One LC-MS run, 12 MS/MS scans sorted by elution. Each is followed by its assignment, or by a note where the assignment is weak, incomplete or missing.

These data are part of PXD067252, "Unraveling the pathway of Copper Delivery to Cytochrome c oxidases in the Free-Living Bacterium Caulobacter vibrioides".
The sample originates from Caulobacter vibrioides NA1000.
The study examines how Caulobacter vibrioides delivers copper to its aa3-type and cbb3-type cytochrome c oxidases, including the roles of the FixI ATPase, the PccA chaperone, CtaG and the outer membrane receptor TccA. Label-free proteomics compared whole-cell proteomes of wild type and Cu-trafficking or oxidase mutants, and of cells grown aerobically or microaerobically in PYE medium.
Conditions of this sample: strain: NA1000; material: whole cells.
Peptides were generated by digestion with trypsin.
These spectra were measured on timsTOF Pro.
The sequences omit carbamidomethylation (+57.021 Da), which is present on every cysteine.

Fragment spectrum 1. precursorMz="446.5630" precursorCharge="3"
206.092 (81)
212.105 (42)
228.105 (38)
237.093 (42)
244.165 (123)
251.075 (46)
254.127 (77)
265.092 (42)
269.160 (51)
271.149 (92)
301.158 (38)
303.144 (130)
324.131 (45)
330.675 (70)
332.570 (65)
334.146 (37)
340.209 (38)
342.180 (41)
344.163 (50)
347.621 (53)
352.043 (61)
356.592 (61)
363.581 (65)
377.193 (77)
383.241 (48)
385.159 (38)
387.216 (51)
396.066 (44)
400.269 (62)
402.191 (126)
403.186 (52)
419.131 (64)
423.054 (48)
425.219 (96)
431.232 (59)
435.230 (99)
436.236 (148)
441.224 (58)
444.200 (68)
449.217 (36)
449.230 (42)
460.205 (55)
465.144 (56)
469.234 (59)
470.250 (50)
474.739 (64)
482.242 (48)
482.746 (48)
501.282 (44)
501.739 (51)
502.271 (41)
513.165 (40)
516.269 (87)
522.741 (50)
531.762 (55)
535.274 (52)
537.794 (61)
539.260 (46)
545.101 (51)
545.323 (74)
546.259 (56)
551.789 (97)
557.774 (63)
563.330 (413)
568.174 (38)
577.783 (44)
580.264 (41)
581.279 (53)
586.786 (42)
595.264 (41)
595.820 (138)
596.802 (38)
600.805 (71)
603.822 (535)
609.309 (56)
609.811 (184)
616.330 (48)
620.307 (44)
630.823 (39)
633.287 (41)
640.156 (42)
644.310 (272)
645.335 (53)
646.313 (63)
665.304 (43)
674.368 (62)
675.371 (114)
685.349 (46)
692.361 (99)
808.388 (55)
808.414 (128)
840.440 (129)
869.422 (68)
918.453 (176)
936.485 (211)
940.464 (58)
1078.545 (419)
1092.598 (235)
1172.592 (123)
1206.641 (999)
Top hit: MNRPFEYRPK (confident, 99%)
Measured neutral mass: 1336.667 Da
Order not shown by the fragments: P4-F5, P9-K10
Ions assigned: 244.165 (y2), 383.241 (y3-NH3), 385.159 (b3-NH3), 400.269 (y3), 402.191 (b3), 449.217 (internal EYR), 537.794 (y8-H2O^2+), 539.260 (b8-NH3^2+), 545.323 (y4-H2O), 563.330 (y4), 603.822 (y9^2+), 646.313 (b5), 674.368 (y5-H2O), 692.361 (y5), 936.485 (y7), 1092.598 (y8), 1206.641 (y9)

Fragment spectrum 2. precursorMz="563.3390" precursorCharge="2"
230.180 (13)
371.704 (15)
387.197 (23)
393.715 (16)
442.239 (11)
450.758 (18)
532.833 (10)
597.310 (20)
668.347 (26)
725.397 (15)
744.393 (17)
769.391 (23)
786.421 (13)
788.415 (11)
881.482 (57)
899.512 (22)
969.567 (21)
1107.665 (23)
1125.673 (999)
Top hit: LILTAARPDR (fairly confident, 90%)
Measured neutral mass: 1124.663 Da
Order not shown by the fragments: T4-R7, P8-R10
Ions assigned: 387.197 (y3), 393.715 (y7^2+), 597.310 (y5-NH3), 668.347 (y6-NH3), 769.391 (y7-NH3), 786.421 (y7), 881.482 (y8-H2O), 899.512 (y8), 1125.673 (parent)

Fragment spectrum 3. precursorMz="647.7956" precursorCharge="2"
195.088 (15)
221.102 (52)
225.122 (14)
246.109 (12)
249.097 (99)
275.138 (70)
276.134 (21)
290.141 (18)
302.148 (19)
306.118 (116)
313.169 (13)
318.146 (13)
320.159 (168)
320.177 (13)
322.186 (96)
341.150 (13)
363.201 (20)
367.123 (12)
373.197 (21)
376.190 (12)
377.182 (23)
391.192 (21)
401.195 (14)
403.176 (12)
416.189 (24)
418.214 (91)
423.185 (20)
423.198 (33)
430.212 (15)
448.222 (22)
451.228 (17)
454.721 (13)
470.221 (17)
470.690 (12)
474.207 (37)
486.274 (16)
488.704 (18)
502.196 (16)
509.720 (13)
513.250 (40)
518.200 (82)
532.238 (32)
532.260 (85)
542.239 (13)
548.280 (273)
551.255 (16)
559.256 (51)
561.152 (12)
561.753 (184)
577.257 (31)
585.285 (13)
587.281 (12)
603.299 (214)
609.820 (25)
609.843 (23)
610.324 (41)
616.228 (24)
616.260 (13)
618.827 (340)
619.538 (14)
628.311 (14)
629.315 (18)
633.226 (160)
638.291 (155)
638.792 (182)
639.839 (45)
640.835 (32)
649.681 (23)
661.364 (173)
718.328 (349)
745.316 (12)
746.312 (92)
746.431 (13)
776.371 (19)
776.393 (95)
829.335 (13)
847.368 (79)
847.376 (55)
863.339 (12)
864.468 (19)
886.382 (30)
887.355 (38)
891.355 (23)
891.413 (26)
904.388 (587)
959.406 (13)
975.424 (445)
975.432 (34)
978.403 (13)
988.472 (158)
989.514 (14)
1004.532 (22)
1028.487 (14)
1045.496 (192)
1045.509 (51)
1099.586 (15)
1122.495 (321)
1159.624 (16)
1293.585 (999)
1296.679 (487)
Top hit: TAFAGEDANWGR (confident, 99%)
Measured neutral mass: 1293.577 Da
Order not shown by the fragments: T1-A2, W10-R12
Ions assigned: 276.134 (internal FAG), 302.148 (b3-H2O), 320.159 (b3), 363.201 (a4), 391.192 (b4), 401.195 (y3-NH3), 418.214 (y3), 430.212 (b5-H2O), 448.222 (b5), 532.260 (y4), 559.256 (b6-H2O), 561.753 (y10^2+), 577.257 (b6), 603.299 (y5), 638.792 (parent-H2O^2+), 718.328 (y6), 745.316 (b8-H2O), 847.368 (y7), 886.382 (y8-H2O), 887.355 (y8-NH3), 904.388 (y8), 975.424 (y9), 1122.495 (y10)

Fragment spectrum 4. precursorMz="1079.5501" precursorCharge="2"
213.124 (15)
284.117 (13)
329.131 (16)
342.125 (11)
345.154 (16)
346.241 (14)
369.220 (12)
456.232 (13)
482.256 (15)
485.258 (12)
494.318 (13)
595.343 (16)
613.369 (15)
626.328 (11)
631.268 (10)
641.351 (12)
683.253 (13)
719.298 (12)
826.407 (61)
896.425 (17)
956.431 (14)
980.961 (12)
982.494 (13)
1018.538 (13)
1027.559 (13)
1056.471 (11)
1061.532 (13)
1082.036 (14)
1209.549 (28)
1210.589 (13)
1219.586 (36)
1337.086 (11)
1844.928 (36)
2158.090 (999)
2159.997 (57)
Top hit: VVDPAICALPEDAQADFAKK (fairly confident, 90%)
Measured neutral mass: 2157.086 Da
Order not shown by the fragments: V1-D3, P4-A5, C7-A8, P10-F17, A18-K20
Ions assigned: 346.241 (y3), 482.256 (b5), 595.343 (b6), 826.407 (b8), 1018.538 (b10-H2O), 1219.586 (y11), 1844.928 (y17)

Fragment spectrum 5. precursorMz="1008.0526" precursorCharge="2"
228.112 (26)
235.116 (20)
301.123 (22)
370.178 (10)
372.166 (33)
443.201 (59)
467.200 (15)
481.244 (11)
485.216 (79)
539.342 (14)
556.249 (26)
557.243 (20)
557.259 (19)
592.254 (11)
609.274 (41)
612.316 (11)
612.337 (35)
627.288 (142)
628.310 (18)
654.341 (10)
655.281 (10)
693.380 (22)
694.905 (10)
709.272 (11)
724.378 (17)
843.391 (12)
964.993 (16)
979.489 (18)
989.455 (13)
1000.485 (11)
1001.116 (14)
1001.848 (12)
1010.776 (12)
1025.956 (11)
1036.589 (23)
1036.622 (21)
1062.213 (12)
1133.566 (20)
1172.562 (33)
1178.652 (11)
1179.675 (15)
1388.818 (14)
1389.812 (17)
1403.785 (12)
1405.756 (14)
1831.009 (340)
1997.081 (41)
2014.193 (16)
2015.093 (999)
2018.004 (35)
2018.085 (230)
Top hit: SPHYAAPIAAPITLPAEAPK (fairly confident, 90%)
Measured neutral mass: 2014.091 Da
Order not shown by the fragments: S1-P2, H3-Y4, P7-A10, P11-L14, P15-K20
Ions assigned: 372.166 (internal HYA), 443.201 (internal HYAA), 467.200 (b4-H2O), 481.244 (b10-H2O^2+), 485.216 (b4), 556.249 (b5), 609.274 (b6-H2O), 612.337 (y6), 627.288 (b6), 693.380 (b14-H2O^2+), 694.905 (y14^2+), 979.489 (b10), 1036.589 (y10), 1388.818 (y14), 1389.812 (y14 M+1), 1403.785 (b14), 1831.009 (y18), 2015.093 (parent)

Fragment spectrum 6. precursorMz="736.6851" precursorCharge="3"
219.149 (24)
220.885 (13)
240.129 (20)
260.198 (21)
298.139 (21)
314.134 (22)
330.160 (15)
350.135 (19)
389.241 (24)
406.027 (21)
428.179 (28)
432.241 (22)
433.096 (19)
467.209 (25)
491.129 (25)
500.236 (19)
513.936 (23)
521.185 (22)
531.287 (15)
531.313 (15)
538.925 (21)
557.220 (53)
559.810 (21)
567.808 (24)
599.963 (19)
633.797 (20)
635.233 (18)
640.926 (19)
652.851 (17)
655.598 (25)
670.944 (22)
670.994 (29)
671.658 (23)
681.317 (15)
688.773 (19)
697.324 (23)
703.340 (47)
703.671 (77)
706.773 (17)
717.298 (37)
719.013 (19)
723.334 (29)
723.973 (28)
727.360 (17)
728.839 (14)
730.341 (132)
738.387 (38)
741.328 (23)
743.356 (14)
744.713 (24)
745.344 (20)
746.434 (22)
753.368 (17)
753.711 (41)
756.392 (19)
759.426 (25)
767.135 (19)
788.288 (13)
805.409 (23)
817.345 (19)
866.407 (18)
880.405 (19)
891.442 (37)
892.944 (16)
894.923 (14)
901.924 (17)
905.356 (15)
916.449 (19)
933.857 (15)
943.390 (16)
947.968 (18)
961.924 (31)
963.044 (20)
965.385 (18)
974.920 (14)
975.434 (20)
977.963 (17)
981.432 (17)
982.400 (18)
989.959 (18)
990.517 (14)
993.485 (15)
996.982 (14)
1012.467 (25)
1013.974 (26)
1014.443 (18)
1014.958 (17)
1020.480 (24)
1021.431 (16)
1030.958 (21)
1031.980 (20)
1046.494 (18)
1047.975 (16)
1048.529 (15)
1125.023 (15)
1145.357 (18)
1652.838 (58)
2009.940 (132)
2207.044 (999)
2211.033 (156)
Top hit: TPDNEGGFSWEKTDLVGDLK (fairly confident, 90%)
Measured neutral mass: 2207.033 Da
Order not shown by the fragments: T1-P2, G6-S9, W10-T13, D14-L15, G17-D18, L19-K20
Ions assigned: 260.198 (y2), 314.134 (b3), 428.179 (b4), 432.241 (y4), 531.313 (y5), 557.220 (b5), 759.426 (y7), 880.405 (b16-NH3^2+), 905.356 (b9), 947.968 (y17^2+), 974.920 (b18^2+), 996.982 (y18-NH3^2+), 2009.940 (y18)

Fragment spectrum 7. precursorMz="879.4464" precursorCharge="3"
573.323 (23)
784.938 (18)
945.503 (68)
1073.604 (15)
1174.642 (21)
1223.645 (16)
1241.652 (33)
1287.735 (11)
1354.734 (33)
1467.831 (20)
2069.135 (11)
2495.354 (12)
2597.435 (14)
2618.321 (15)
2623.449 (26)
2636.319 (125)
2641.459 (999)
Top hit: GDLHIDMHHTVEDTGIVLGQAIHK (tentative, 60%); anything else (tentative, 40%)
Measured neutral mass: 2635.317 Da
Ions assigned: 1223.645 (y22-H2O^2+), 2636.319 (parent)

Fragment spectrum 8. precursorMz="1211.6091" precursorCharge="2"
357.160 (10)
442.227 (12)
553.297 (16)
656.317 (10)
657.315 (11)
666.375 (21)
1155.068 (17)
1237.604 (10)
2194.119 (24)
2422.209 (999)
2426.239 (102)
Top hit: LDVNVDTGLTADDWAAVIKDYK (fairly confident, 90%)
Measured neutral mass: 2421.204 Da
Order not shown by the fragments: V3-N4, V5-D6, T7-V17, K19-K22
Ions assigned: 442.227 (b4), 553.297 (y4), 656.317 (b6), 666.375 (y5), 1155.068 (y21^2+), 2194.119 (y20), 2422.209 (parent)

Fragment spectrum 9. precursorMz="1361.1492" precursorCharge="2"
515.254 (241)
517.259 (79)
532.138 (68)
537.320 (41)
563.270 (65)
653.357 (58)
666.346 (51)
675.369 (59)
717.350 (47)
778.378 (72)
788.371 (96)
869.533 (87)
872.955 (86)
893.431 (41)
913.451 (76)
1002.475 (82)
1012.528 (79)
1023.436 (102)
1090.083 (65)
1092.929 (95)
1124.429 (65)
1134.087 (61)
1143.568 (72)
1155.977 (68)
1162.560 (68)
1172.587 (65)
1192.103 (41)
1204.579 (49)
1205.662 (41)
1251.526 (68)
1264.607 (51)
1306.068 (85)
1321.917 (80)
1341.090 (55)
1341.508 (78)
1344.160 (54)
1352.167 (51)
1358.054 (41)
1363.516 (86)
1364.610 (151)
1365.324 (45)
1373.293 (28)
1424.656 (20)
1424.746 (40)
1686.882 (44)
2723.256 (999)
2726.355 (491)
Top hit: IFNGMTAASFSTASAYVADVTTPENR (tentative, 60%); anything else (tentative, 40%)
Measured neutral mass: 2720.284 Da
Ions assigned: 515.254 (y4), 563.270 (b5), 717.350 (y6), 788.371 (b8-H2O), 893.431 (b9), 913.451 (y8-H2O), 1002.475 (y9), 1264.607 (y11), 1352.167 (parent-H2O^2+)

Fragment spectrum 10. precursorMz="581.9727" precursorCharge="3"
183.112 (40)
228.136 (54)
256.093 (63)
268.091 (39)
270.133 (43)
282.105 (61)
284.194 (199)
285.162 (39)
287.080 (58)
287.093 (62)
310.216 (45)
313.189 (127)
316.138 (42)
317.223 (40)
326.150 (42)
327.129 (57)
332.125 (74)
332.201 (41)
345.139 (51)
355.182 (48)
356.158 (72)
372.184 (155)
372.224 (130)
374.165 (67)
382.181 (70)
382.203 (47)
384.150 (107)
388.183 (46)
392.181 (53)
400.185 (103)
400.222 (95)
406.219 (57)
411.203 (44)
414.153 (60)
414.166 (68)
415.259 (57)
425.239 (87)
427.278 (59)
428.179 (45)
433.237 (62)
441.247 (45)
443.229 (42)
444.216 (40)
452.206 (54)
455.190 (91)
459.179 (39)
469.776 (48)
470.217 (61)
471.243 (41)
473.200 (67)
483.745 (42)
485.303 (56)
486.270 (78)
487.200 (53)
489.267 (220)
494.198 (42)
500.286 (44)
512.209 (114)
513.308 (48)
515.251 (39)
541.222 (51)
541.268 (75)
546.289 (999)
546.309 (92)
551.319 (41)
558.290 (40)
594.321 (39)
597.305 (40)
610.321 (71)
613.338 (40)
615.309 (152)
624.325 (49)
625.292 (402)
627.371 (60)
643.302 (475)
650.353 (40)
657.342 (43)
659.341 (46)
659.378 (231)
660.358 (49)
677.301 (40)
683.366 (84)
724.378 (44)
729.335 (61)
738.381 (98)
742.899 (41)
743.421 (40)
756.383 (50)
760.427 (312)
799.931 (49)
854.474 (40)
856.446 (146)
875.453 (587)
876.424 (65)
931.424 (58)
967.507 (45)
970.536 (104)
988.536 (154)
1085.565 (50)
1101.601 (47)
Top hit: GADSAAGLIIDTIGGDGLK (confident, 99%)
Measured neutral mass: 1742.896 Da
Order not shown by the fragments: G1-A6, G7-L8, G15-D16, G17-K19
Ions assigned: 228.136 (internal IGG), 313.189 (internal AAGL), 317.223 (y3), 345.139 (internal ADSA), 384.150 (b5-H2O), 455.190 (b6-H2O), 473.200 (b6), 489.267 (y5), 512.209 (b7-H2O), 546.289 (y6), 551.319 (y11^2+), 615.309 (a8), 625.292 (b8-H2O), 627.371 (y13-H2O^2+), 643.302 (b8), 659.378 (y7), 738.381 (b9-H2O), 756.383 (b9), 760.427 (y8), 799.931 (y17-NH3^2+), 875.453 (y9), 970.536 (y10-H2O), 988.536 (y10), 1085.565 (b12), 1101.601 (y11)

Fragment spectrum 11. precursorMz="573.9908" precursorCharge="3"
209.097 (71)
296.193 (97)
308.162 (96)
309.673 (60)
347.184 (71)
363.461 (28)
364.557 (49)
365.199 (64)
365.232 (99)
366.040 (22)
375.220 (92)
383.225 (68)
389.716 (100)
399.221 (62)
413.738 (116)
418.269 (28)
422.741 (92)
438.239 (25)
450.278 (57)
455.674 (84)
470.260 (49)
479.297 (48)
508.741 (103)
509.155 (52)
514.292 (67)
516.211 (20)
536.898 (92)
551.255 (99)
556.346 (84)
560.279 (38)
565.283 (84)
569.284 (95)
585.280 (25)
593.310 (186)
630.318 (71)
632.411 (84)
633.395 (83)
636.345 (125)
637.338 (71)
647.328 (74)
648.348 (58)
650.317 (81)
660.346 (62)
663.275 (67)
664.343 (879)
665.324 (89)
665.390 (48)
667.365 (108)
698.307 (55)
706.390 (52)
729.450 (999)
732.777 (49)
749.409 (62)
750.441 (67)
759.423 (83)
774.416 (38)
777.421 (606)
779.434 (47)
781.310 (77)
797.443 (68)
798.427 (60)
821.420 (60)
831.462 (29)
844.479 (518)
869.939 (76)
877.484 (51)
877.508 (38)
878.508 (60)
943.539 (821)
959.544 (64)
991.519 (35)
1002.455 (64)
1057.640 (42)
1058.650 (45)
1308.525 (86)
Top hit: AHGVIDAIVDPLTSALK (fairly confident, 90%)
Measured neutral mass: 1718.951 Da
Order not shown by the fragments: A1-V4, I5-D6, P11-T13, S14-K17
Ions assigned: 347.184 (b4-H2O), 365.199 (b4), 365.232 (y7^2+), 413.738 (y8-H2O^2+), 418.269 (y4), 422.741 (y8^2+), 470.260 (internal PLTSA), 593.310 (b6), 636.345 (a7), 664.343 (b7), 729.450 (y7), 759.423 (b8-H2O), 777.421 (b8), 844.479 (y8), 943.539 (y9), 991.519 (b10)

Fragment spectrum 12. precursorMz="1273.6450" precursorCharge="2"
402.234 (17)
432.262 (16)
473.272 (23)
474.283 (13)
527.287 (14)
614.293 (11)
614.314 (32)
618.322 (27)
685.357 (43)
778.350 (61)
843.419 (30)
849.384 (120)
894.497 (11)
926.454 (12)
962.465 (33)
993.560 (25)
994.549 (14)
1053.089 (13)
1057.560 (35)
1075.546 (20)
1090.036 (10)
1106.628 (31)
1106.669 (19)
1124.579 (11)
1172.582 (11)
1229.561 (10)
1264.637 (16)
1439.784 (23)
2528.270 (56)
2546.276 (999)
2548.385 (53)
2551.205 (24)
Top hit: VEAASGVAGTTLDDALLIACGEGSIR (fairly confident, 90%)
Measured neutral mass: 2545.275 Da
Order not shown by the fragments: V1-V7, G9-T10, T11-L12, D14-L16, G21-E22, G23-R26
Ions assigned: 432.262 (y4), 614.314 (b7), 618.322 (y6), 685.357 (b8), 778.350 (y7), 843.419 (b10), 849.384 (y8), 926.454 (b11-H2O), 962.465 (y9), 1057.560 (b12), 1075.546 (y10), 1172.582 (b13), 1264.637 (parent-H2O^2+), 2546.276 (parent)
Likely interfering peptide: AVAAEPIEIVLPVSTDAPTVVAPSAK, charge 2, m/z 1273.21; its peaks: 402.234 (y4), 473.272 (y5), 894.497 (b9), 993.560 (b10)